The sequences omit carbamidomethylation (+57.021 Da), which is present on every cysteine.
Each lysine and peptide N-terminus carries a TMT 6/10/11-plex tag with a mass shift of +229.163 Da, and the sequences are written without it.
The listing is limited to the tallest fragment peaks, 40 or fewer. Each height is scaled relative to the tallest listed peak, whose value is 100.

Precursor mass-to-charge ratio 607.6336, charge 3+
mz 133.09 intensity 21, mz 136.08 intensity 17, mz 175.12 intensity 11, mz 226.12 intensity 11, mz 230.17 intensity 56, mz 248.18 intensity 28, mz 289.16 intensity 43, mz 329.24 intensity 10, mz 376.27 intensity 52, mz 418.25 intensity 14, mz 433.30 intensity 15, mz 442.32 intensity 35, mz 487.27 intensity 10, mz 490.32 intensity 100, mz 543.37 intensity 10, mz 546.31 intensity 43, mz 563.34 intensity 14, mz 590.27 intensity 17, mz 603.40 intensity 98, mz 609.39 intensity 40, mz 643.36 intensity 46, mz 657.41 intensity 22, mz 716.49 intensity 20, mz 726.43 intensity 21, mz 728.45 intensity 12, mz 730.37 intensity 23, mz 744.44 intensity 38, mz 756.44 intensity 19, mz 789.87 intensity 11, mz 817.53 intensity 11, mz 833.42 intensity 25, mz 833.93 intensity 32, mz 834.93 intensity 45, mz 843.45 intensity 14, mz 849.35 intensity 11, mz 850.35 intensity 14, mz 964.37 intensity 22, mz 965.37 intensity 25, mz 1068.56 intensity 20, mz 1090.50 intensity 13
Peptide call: VITNSIDSGDWN[Deamidated]NR
Confidence: 95%
Calculated mass: 1819.8903 Da | Precursor mass error: -6.2 ppm | Bonds covered: 10 of 13 | From protein: Deacetylase-like protein (CTHT_0019820, G0S364) | Neutral mass: 1819.879 Da | Order not shown by the fragments: S8-D10, W11-N12
Ions assigned: 230.17 = tag ion | 289.16 = y2 | 744.44 = b5 | 442.32 = b2 | 965.37 = y8 M+1 | 657.41 = b4 | 964.37 = y8 | 726.43 = b5-H2O | 590.27 = y4 | 849.35 = y7 | 175.12 = y1 | 329.24 = b1 | 543.37 = b3

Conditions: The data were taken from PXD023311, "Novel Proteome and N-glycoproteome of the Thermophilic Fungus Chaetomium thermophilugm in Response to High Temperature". Sample from Thermochaetoides thermophila. Experimental condition: strain: CGMCC 3.17990; material: mycelium; medium: CCM medium; time: 3 days growth; temperature: 30, 50 and 55 °C mixed in one TMT set; fraction: 9. The digest was prepared with trypsin. Acquired on Q Exactive Plus with HCD.